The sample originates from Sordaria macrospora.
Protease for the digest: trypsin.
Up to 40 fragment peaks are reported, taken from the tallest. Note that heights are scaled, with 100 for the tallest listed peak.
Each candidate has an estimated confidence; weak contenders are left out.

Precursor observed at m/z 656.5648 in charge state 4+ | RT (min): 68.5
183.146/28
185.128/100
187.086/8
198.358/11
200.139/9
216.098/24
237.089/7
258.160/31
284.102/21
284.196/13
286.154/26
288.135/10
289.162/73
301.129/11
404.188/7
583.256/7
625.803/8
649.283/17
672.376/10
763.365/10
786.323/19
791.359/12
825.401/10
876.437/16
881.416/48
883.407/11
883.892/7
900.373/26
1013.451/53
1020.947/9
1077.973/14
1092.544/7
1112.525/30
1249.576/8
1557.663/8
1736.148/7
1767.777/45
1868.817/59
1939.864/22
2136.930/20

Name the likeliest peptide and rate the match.
1) AIVWNTATWEMAHVLNHNMDNR (0.99)

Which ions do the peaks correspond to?
- b2, 185.128
- y2, 289.162
- y8, 1013.451
- int. VW-28, 258.160
- y9, 1112.525
- int. VW, 286.154
- y7, 900.373
- int. NT, 216.098
- y18-17, 2136.930
- y6, 786.323
- b3, 284.196
- int. WN, 301.129
- int. TW, 288.135
- y10, 1249.576
- y14^2, 883.892
- y3, 404.188